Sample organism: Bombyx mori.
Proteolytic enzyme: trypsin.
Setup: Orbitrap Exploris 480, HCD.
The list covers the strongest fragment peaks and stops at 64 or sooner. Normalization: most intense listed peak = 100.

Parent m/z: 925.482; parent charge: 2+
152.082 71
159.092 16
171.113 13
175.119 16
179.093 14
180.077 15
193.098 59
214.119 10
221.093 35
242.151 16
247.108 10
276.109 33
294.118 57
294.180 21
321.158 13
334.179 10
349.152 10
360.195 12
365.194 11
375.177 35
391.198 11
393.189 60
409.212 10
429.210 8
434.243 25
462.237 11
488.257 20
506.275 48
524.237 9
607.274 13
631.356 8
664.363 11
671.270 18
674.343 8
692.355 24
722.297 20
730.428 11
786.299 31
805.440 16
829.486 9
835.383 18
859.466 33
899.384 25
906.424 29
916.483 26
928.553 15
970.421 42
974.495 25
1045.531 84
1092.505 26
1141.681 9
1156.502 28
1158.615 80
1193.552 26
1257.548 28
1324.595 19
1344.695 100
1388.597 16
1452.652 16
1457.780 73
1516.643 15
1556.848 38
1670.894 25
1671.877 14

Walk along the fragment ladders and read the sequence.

Precursor (2+) at m/z 925.482: neutral mass 1848.949 Da.

We read the y series from the C-terminus, starting from water plus a proton (19.018):
y1 175.119: +156.101 = R
y? 631.356: +456.237 = unidentified residues
y? 730.428: +99.072 = V
y? 859.466: +129.038 = E
y? 974.495: +115.029 = D
y? 1045.531: +71.036 = A
y? 1158.615: +113.084 = L/I
y? 1344.695: +186.080 = W
y? 1457.780: +113.085 = L/I
y? 1556.848: +99.068 = V
y? 1670.894: +114.046 = N
Gap from the last y ion to MH+: 179.06 = H with the terminal +42.01

b ladder, read from the N-terminal end, beginning with a proton (1.007):
b1 180.077: +179.070 = H with the terminal +42.01
b2 294.118: +114.041 = N
b3 393.189: +99.071 = V
b4 506.275: +113.086 = L/I
b5 692.355: +186.080 = W
b6 805.440: +113.085 = L/I

From these steps alone: [Acetyl]-HNVLWLADEV<gap 456.237>R. L = Leu or Ile.

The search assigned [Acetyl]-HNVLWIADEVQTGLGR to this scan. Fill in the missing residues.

QTGLG weighs 456.233, for the gap of 456.237.
The whole peptide comes to 1848.948 Da, against 1848.949 measured.

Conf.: 0.85
What each peak is: 152.082 = a1; 159.092 = imm(W); 171.113 = GL internal; 175.119 = y1; 180.077 = b1; 214.119 = NV internal; 276.109 = b2-H2O; 294.118 = b2; 365.194 = a3; 375.177 = b3-H2O; 393.189 = b3; 506.275 = b4; 631.356 = y6; 664.363 = a5; 674.343 = b11^2+; 692.355 = b5; 730.428 = y7; 805.440 = b6; 859.466 = y8; 916.483 = precursor-H2O^2+; 974.495 = y9; 1045.531 = y10; 1158.615 = y11; 1344.695 = y12; 1457.780 = y13; 1556.848 = y14; 1670.894 = y15